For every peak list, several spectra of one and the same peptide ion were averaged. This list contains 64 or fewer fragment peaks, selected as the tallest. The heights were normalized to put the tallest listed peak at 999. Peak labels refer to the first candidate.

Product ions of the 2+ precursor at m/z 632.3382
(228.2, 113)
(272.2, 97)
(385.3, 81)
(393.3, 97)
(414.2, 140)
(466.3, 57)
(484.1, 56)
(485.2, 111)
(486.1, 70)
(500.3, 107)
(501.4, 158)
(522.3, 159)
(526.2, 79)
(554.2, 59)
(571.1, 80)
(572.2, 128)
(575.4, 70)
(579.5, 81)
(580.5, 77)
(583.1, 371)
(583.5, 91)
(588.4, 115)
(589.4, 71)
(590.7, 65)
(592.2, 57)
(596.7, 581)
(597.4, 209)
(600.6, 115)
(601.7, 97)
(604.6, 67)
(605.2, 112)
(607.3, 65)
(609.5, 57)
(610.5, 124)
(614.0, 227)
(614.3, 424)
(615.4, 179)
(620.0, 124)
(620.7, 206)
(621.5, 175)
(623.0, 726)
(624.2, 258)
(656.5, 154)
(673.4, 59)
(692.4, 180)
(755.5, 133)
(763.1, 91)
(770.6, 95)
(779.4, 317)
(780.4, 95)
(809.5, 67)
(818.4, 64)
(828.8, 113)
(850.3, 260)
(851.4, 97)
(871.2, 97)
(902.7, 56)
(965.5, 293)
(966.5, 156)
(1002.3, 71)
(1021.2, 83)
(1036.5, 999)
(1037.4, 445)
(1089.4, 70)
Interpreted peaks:
* 393.3 = y3 +AFR
* 522.3 = y4 +E
* 692.4 = y6 +AV
* 779.4 = y7 +S
* 850.3 = y8 +A
* 965.5 = y9 +D
* 1036.5 = y10 +A
* 583.1 = y11^2 +K
* 228.2 = b2 +VK
* 414.2 = b4 +AD
* 485.2 = b5 +A
* 572.2 = b6 +S
* 554.2 = b6-H2O
* 623.0 = precursor-H2O^2
* 780.4 = y7 iso1
* 851.4 = y8 iso1
* 966.5 = y9 iso1
* 1037.4 = y10 iso1
Candidates, best first: {"VKADASAVEAFR": "high"}
Calculated monoisotopic mass: 1262.6619 Da
Intensity explained: 46%
Bonds covered: 8 of 11
Protein's organism: Schizosaccharomyces pombe
Residues the ladder does not order: A7-V8, A10-R12

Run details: The sample was taken from Schizosaccharomyces pombe. Peptide fragmentation: CID. Expect fragment mass errors of up to 0.5 m/z.